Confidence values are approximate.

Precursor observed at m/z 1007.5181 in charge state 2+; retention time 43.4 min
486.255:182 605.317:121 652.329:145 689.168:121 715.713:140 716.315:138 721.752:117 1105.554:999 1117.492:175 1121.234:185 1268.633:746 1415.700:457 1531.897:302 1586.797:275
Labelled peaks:
mz,ion
652.329,y5
1105.554,y9
1268.633,y10
1415.700,y11
486.255,b5
Ranking: {"SEVLGLFYPDLQNDLYK": "90%"}
Modifications: none
Formula: C94H140N20O29
Calculated mass: 2013.0095 Da
Observed mass: 2013.022 Da

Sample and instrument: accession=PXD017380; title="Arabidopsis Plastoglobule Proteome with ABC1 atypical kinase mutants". The sample under study is from Arabidopsis thaliana. Experimental condition: strain: Col-0; time: 2.5 weeks growth; medium: soil, 16 hour photoperiod. Peptides were generated by digestion with trypsin. Mass spectrometer used: Q Exactive.